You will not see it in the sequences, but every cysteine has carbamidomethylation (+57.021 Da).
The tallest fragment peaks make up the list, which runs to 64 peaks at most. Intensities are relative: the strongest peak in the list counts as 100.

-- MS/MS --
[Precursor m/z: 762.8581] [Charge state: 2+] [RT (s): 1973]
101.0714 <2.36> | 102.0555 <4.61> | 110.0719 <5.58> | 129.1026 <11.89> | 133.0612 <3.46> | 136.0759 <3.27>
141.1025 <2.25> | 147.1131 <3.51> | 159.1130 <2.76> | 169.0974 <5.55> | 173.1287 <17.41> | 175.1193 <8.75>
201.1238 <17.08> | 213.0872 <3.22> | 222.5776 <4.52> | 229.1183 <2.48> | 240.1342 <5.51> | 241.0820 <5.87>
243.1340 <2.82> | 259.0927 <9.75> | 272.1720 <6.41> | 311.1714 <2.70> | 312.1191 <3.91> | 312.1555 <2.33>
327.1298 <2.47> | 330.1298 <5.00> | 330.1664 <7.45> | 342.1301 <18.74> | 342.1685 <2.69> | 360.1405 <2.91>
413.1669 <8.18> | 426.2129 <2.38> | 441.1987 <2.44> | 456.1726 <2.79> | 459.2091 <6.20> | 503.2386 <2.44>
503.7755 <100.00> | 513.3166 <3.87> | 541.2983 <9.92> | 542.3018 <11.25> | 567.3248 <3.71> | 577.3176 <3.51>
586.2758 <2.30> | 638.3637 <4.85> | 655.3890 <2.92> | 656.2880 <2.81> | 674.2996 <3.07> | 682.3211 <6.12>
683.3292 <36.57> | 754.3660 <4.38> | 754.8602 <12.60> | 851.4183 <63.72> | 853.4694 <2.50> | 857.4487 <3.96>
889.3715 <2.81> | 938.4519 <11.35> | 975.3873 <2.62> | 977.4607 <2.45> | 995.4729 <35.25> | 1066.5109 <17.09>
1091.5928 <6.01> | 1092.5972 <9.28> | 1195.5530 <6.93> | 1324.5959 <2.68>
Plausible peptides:
#1 SLEEAGSPAPGPCPR	almost certain
Error: -1.4 ppm | Matched intensity: 52% | From protein: Kelch domain-containing protein 4 (KLHDC4, Q8TBB5) | Location: 418-432 | Organism: Homo sapiens
Peak annotations:
- 102.0555: immonium E
- 141.1025: internal-PA-28
- 169.0974: internal-PA
- 173.1287: a2
- 175.1193: y1
- 201.1238: b2
- 241.0820: internal-EE-18
- 243.1340: internal-LE
- 259.0927: internal-EE
- 272.1720: y2
- 312.1191: internal-EEA-18
- 312.1555: b3-18
- 330.1298: internal-EEA
- 330.1664: b3
- 426.2129: y8^2
- 441.1987: b4-18
- 459.2091: b4
- 586.2758: y5
- 656.2880: b7-18
- 674.2996: b7
- 683.3292: y6
- 754.3660: y7
- 851.4183: y8
- 938.4519: y9
- 977.4607: y10-18
- 995.4729: y10
- 1066.5109: y11
- 1195.5530: y12
- 1324.5959: y13
Probable second peptide in the scan: SVSESHTSCPAESASDAAPLQR/3 at m/z 763.01, with y4 513.3166, y6 655.3890, y8 857.4487, b9 975.3873

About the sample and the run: The sample was sourced from Homo sapiens. Sample details: material: bladder tissue; method: LC-MS/MS, Q Exactive HF. Dissociation method: HCD.